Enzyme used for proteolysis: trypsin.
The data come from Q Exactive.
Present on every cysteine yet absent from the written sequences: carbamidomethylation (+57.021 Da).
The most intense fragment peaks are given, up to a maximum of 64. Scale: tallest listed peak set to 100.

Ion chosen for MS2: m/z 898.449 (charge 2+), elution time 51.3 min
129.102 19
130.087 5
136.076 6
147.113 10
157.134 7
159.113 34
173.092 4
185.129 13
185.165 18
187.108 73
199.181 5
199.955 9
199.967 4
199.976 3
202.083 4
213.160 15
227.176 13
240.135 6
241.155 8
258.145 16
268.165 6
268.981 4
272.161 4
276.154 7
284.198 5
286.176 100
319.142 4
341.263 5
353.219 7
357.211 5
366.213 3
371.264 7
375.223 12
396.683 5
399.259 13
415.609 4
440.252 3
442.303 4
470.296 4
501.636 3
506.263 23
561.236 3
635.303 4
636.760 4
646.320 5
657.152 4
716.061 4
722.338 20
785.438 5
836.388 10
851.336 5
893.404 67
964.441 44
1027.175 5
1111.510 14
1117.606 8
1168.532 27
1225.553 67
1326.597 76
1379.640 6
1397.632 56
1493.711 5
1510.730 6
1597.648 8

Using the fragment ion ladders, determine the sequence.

The precursor is at m/z 898.449, its charge is 2+, and its neutral mass is 1794.883 Da.

The y-ion series, read from the C-terminus, with a start of 19.018 (water plus a proton):
y1 147.113: +128.095 = K
y2 276.154: +129.041 = E
y3 375.223: +99.069 = V
y4 506.263: +131.040 = M
y5 635.303: +129.040 = E
y6 722.338: +87.035 = S
y7 836.388: +114.050 = N
y8 893.404: +57.016 = G
y9 964.441: +71.037 = A
y10 1111.510: +147.069 = F
y11 1168.532: +57.022 = G
y12 1225.553: +57.021 = G
y13 1326.597: +101.044 = T
y14 1397.632: +71.035 = A
y15 1510.730: +113.098 = L/I
Whole peptide (MH+) minus the last y ion: 285.16 = maybe E + R, or V + W; order not shown

b series, read from the N-terminus, beginning at a proton (1.007):
b2 187.108: +186.101 = maybe S + V; order not shown
b3 286.176: +99.068 = V
b4 399.259: +113.083 = L/I
b5 470.296: +71.037 = A

Partial sequence: (186.101 Da)VLATGGFAGNSEMVEK. Leu and Ile weigh the same, so both are written L.

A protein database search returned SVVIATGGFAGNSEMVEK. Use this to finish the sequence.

186.101: SV, 186.100 by calculation
Calculated mass 1794.882 Da; observed 1794.883 Da.

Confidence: confident
What each peak is: y1-18 (129.10) | y1-17 (130.09) | y1 (147.11) | int IA-28 (157.13) | a2 (159.11) | int AT (173.09) | int IA (185.13) | int VI-28 (185.17) | b2 (187.11) | int NS (202.08) | int VI (213.16) | y2-18 (258.15) | b3-18 (268.17) | y2 (276.15) | int VIA (284.20) | b3 (286.18) | y3-18 (357.21) | a4 (371.26) | y3 (375.22) | b4 (399.26) | a5 (442.30) | b5 (470.30) | y4 (506.26) | y5 (635.30) | y6 (722.34) | y7 (836.39) | y8 (893.40) | y9 (964.44) | y10 (1111.51) | y11 (1168.53) | y12 (1225.55) | y13 (1326.60) | y14-18 (1379.64) | y14 (1397.63) | y15-17 (1493.71) | y15 (1510.73)